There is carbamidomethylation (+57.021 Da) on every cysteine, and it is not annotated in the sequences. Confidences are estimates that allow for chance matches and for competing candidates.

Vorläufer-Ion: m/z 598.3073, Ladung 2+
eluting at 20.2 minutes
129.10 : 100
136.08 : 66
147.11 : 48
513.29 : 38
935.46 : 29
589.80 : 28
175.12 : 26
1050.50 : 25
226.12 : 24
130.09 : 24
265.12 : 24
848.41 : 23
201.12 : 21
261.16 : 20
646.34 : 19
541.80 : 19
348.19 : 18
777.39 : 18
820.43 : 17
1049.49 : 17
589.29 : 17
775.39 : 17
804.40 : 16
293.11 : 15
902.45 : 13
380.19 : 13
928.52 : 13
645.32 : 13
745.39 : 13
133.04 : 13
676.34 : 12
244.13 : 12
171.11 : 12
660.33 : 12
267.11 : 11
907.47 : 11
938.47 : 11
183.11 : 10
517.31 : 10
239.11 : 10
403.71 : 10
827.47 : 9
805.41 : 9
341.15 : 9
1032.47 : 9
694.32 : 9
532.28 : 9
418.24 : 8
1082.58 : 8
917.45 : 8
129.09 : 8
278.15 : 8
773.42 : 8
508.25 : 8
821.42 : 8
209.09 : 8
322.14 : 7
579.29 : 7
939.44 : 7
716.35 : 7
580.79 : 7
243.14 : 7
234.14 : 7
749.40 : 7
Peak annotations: 147.11 = y1 +K, 261.16 = y2 +N, 348.19 = y3 +S, 676.34 = b5, 777.39 = b6 +T, 848.41 = b7 +A, 935.46 = b8 +S, 1049.49 = b9 +N, 129.10 = y1-H2O, 130.09 = y1-NH3, 243.14 = y2-H2O, 244.13 = y2-NH3, 380.19 = b6-H2O²⁺, 917.45 = b8-H2O, 1032.47 = b9-NH3, 749.40 = a6, 820.43 = a7, 907.47 = a8, 589.29 = precursor-H2O²⁺, 589.80 = precursor-NH3²⁺, 136.08 = imm Y
Putative peptide: (+42.01)-RLSYNTASNK
Est. probability: 60%
Other possibilities: none in contention
Neutral mass: 1194.600 Da

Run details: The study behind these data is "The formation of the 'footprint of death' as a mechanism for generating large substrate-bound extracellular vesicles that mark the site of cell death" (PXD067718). organism=Homo sapiens. Conditions of this sample: strain: A431; treatment: BH3-mimetic cocktail (ABT-737 plus S63845); dose: 2.5 µM ABT-737, 0.5 µM S63845. Digestion: trypsin. Fragmentation by HCD; spectra measured on Orbitrap Eclipse.